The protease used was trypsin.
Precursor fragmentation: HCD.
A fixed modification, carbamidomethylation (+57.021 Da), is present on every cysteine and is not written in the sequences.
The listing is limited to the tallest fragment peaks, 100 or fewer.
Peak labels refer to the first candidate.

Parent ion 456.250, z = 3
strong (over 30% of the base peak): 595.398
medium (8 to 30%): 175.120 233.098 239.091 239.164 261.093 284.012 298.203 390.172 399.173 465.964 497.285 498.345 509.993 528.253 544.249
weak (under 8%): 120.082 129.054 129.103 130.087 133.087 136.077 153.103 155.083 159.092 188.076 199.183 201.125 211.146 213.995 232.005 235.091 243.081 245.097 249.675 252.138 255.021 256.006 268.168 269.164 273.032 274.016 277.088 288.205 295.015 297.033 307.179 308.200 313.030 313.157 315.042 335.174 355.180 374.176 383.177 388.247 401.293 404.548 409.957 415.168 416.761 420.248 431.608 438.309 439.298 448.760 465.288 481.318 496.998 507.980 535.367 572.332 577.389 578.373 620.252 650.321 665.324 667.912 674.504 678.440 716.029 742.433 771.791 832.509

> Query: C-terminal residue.
Arginine [R].

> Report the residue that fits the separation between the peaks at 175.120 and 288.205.
Subtraction gives 113.085, which matches the residue mass of leucine or isoleucine (L/I) (113.084).

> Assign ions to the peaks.
175.120	y1
288.205	y2
401.293	y3
498.345	y4
249.675	y4^2
595.398	y5
298.203	y5^2
742.433	y6
420.248	y7^2
448.760	y8^2
497.285	y9^2
261.093	b2
374.176	b3
528.253	b5
481.318	y4-17
578.373	y5-17
678.440	y6-64
388.247	y7-64^2
832.509	y8-64
416.761	y8-64^2
465.288	y9-64^2
243.081	b2-18
233.098	a2
155.083	internal PG
211.146	internal IP
245.097	internal PM(+15.99)
252.138	internal PGP
268.168	internal IPG
308.200	internal PPL
399.173	internal PGPM(+15.99)

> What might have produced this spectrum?
MEIPGPM(+15.99)PPLIR
ID confidence: very strong
Competing matches: none

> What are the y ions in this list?
y1, y2, y3, y4, y5, y6, y7, y8 and y9.

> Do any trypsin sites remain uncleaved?
No missed cleavages.

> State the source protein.
Retinoic acid receptor gamma (RARG, P13631), residues 402 to 413.

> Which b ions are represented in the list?
b2, b3 and b5.